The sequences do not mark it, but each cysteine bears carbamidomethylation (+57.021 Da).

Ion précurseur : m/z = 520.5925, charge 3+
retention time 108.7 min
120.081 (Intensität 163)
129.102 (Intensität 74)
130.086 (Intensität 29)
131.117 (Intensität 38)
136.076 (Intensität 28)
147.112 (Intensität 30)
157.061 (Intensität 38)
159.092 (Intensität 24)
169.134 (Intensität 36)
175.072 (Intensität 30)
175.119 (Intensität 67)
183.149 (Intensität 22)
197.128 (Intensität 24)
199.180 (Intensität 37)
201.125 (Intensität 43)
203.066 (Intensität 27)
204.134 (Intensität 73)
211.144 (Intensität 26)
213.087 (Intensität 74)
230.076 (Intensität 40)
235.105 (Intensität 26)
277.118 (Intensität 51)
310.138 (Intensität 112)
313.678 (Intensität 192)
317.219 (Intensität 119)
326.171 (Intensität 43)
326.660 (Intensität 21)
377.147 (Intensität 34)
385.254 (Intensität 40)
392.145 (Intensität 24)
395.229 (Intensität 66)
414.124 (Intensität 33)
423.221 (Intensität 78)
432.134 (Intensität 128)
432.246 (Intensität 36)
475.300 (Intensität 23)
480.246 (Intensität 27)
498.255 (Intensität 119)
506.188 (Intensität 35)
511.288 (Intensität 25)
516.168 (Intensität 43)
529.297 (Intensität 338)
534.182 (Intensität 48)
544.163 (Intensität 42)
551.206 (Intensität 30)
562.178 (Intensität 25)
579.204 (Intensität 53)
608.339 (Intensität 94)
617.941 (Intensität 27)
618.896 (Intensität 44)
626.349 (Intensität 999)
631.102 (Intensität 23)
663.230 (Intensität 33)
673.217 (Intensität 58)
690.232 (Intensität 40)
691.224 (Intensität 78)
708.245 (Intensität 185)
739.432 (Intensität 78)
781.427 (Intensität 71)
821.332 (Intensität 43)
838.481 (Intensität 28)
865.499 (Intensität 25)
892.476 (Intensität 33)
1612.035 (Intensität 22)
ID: SDNDFEILPPDIGK
Confidence: 0.99
Modified residues: none
Calculated mass: 1558.7515 Da
Explained intensity: 76%
Bond coverage: 11 of 13
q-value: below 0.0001
Protein match: Ras suppressor protein 1 (RSU1, Q15404)
Position in protein: 142-155
Taxon: Homo sapiens
Precursor neutral mass: 1558.756 Da
Peptide ends: one end was not made by the enzyme
Stretches of unproven order: S1-D2, N3-D4
Fragment ions: 147.112 y(1)+ +K, 204.134 y(2)+ +G, 317.219 y(3)+ +I, 432.246 y(4)+ +D, 529.297 y(5)+ +P, 626.349 y(6)+ +P, 313.678 y(6)++, 739.432 y(7)+ +L, 203.066 b(2)+ +SD, 432.134 b(4)+ +ND, 579.204 b(5)+ +F, 708.245 b(6)+ +E, 821.332 b(7)+ +I, 129.102 y(1)-H2O+, 130.086 y(1)-NH3+, 511.288 y(5)-H2O+, 608.339 y(6)-H2O+, 414.124 b(4)-H2O+, 562.178 b(5)-NH3+, 690.232 b(6)-H2O+, 691.224 b(6)-NH3+, 175.072 a(2)+, 551.206 a(5)+, 183.149 LP-CO internal, 211.144 LP internal, 213.087 PD internal, 230.076 DN internal, 277.118 FE internal, 310.138 PPD internal, 326.171 PDI internal, 377.147 NDF internal, 392.145 DFE internal, 423.221 LPPD internal, 480.246 PPDIG internal, 506.188 NDFE internal, 120.081 imm F

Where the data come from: The sample analysed here came from Homo sapiens. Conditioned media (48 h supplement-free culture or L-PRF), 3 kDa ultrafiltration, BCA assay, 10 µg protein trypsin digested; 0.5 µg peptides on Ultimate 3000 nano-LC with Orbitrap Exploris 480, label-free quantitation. Sample conditions: material: L-PRF conditioned medium; extract: conditioned medium, 3 kDa ultrafiltration. Enzyme: trypsin. Spectra were acquired by HCD fragmentation.